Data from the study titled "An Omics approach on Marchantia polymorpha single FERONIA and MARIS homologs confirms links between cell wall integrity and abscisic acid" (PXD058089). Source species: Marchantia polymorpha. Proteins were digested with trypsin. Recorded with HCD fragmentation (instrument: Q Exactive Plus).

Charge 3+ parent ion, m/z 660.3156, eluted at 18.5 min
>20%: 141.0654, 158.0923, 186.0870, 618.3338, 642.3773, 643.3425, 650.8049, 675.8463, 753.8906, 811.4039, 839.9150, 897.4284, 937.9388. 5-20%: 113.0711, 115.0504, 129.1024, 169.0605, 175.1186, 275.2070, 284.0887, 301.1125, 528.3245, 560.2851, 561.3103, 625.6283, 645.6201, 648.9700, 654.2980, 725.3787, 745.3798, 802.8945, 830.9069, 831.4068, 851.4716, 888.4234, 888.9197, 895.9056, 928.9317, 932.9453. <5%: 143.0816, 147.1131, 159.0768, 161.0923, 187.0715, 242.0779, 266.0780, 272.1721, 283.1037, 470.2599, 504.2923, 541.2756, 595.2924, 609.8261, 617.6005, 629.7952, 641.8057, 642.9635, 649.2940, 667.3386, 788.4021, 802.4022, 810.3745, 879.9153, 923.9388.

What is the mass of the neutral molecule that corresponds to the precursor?
Using (m/z − 1.00728) × 3, the mass is 1977.925 Da.

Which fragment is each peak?
158.0923 → a2
159.0768 → internal AD-CO
169.0605 → b2-NH3
175.1186 → y1
186.0870 → b2
187.0715 → internal AD
272.1721 → y2
283.1037 → b3-H2O
284.0887 → b3-NH3
301.1125 → b3
504.2923 → y8²⁺
528.3245 → y4
561.3103 → y9²⁺
618.3338 → y10²⁺
667.3386 → y11-NH3²⁺
675.8463 → y11²⁺
725.3787 → y12²⁺
745.3798 → y13-NH3²⁺
753.8906 → y13²⁺
802.4022 → y14-H2O²⁺
802.8945 → y14-NH3²⁺
811.4039 → y14²⁺
830.9069 → y15-H2O²⁺
831.4068 → y15-NH3²⁺
839.9150 → y15²⁺
851.4716 → y7
888.4234 → y16-H2O²⁺
888.9197 → y16-NH3²⁺
897.4284 → y16²⁺
923.9388 → y17-H2O²⁺
932.9453 → y17²⁺

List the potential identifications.
* NADGN(+0.98)GVDNNRPPEQKPR 99%

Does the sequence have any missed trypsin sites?
Missed sites: 0.